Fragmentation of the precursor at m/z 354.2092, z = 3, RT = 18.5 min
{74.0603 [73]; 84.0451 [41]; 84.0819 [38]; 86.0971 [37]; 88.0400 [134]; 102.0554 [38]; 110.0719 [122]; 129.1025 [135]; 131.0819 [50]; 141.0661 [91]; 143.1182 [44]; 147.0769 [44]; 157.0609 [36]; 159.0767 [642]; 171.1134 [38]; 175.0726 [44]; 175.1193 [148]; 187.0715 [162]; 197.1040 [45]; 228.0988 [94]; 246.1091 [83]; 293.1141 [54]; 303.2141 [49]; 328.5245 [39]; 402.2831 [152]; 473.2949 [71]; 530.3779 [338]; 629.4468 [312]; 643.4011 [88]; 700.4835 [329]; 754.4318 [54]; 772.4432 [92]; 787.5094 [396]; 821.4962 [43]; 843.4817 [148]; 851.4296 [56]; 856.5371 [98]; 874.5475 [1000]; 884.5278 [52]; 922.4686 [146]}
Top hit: DASSAVKVKR, firm, 99%
Chemical formula: C44H81N15O15; Matched intensity: 73%; Bonds covered: 9 of 9; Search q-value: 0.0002; Source protein: TAR DNA-binding protein 43 (TARDBP, Q13148); Taxon: Homo sapiens; Precursor neutral mass: 1059.606 Da; Order not fixed by the main ion series: none
Peak assignments: [(175.1193, "y1 +R"), (303.2141, "y2 +K"), (402.2831, "y3 +V"), (530.3779, "y4 +K"), (629.4468, "y5 +V"), (700.4835, "y6 +A"), (787.5094, "y7 +S"), (874.5475, "y8 +S"), (473.2949, "y9^2 +A"), (187.0715, "b2 +DA"), (856.5371, "y8-H2O"), (88.0400, "a1"), (159.0767, "a2"), (246.1091, "a3"), (143.1182, "internal AV-CO"), (147.0769, "internal SS-CO"), (157.0609, "internal SS-H2O"), (171.1134, "internal AV"), (175.0726, "internal SS"), (84.0819, "imm(K-NH3)")]

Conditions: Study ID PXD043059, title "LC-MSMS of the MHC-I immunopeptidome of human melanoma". The sample is from Homo sapiens. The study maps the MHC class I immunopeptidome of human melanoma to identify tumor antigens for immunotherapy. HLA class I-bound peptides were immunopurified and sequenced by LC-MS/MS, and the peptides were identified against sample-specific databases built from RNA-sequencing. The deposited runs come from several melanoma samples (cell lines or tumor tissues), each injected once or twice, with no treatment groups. Sample conditions: extract: MHC class I immunoprecipitated peptides. The peptides went into the measurement without being digested by a protease. Acquired on orbitrap.